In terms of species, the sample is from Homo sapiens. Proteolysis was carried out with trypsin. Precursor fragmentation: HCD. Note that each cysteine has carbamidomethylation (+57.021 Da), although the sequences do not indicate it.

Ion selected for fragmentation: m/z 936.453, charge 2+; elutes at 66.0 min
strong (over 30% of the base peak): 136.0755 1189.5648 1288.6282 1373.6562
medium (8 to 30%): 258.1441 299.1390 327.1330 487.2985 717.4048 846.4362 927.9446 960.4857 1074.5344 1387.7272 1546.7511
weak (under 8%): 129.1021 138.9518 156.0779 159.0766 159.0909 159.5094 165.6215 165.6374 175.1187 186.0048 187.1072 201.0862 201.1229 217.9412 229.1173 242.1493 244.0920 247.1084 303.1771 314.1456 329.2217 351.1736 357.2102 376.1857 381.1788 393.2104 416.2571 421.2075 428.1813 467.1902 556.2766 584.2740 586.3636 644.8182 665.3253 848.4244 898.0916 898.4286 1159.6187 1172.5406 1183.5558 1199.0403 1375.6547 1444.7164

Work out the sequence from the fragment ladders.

With m/z 936.453 and charge 2+, the precursor has a neutral mass of 1870.891 Da.

y ladder (C-terminus first), start = water + proton (19.018):
y1 175.1187: +156.1009 = R
y2 303.1771: +128.0584 = Q
y3 416.2571: +113.0800 = L/I
y4 487.2985: +71.0414 = A
y5 586.3636: +99.0651 = V
y6 717.4048: +131.0412 = M
y8 960.4857: +243.0809 = a gap consistent with D + Q, or E + N, or G + W
y9 1074.5344: +114.0487 = N
y10 1189.5648: +115.0304 = perhaps D
y11 1288.6282: +99.0634 = V
y(n) 1444.7164: +156.0882 = a gap consistent with R, or G + V
What is left from the last y ion to MH+: 427.18 = an unread stretch

Stepping through the b ions from the N-terminus, beginning from a proton (1.007):
b2 327.1330: +326.1257 = perhaps Y + Y
b3 428.1813: +101.0483 = T
b(n) 584.2740: +156.0927 = a gap consistent with R, or G + V

Together the steps give (326.1257 Da)T(156.0927 Da)V(115.0304 Da)N(243.0809 Da)MVALQR, with each open stretch written as its mass. L = Leu or Ile.

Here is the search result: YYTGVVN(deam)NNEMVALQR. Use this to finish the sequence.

- YY: calculated 326.127, observed 326.1257
- GV: calculated 156.090, observed 156.0927
- N(deam): calculated 115.027, observed 115.0304
- NE: calculated 243.086, observed 243.0809
The peptide's calculated mass is 1870.888 Da.

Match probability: 98%
Peak identities: Imm-Y at 136.0755 | int. TG at 159.0766 | y1 at 175.1187 | int. LQ at 242.1493 | int. NE at 244.0920 | int. TGV at 258.1441 | a2 at 299.1390 | y2 at 303.1771 | b2 at 327.1330 | int. TGVV at 357.2102 | y3 at 416.2571 | int. YTGV at 421.2075 | b3 at 428.1813 | b4-H2O at 467.1902 | y4 at 487.2985 | a5 at 556.2766 | b5 at 584.2740 | y5 at 586.3636 | y11^2+ at 644.8182 | b6-H2O at 665.3253 | y6 at 717.4048 | prec-NH3^2+ at 927.9446 | y8 at 960.4857 | y9 at 1074.5344 | y10-NH3 at 1172.5406 | y10 at 1189.5648 | y11 at 1288.6282 | y13 at 1444.7164